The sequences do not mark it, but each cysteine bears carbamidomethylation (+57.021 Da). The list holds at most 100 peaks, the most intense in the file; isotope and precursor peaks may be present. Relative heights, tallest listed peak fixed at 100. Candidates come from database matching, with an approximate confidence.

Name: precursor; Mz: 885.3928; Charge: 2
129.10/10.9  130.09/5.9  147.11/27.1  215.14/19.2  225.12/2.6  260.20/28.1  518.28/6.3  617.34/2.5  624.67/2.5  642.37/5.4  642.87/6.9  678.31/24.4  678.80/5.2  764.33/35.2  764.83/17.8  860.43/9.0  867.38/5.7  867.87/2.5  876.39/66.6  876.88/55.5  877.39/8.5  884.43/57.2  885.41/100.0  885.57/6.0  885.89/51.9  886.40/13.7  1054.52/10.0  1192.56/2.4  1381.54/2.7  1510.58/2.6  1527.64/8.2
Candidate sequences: {"ELGDGDEGHNEVEELK": "secure"}
Modified residues: none
Formula: C72H112N20O32
Mass error: -2.3 ppm
Backbone bonds with an ion: 9 of 15
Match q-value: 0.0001
From protein: Lon protease (lon-II, Q88KI8)
Position in protein: 236-251
Protein's organism: Pseudomonas putida
Fragment annotation:
  129.10 y1-H2O
  130.09 y1-NH3
  147.11 y1
  215.14 a2
  225.12 b2-H2O
  260.20 y2
  518.28 y4
  617.34 y5
  678.31 y12++
  678.80 y12++ isotope
  764.33 y14++
  764.83 y14++ isotope
  860.43 y7
  876.39 parent-H2O++
  876.88 parent-H2O++ isotope
  877.39 parent-H2O++ 2nd isotope
  1054.52 y9
  1381.54 b13
  1510.58 b14
  1527.64 y14

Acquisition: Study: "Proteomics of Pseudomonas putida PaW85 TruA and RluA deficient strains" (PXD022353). In terms of species, the sample is from Pseudomonas putida KT2440. Experimental condition: strain: PaW85 (KT2440 isogenic); material: whole cells; genotype: wild type; medium: M9 glucose + casamino acids; time: mid-log phase. The proteins had been digested by trypsin. Which instrument? LTQ Orbitrap XL.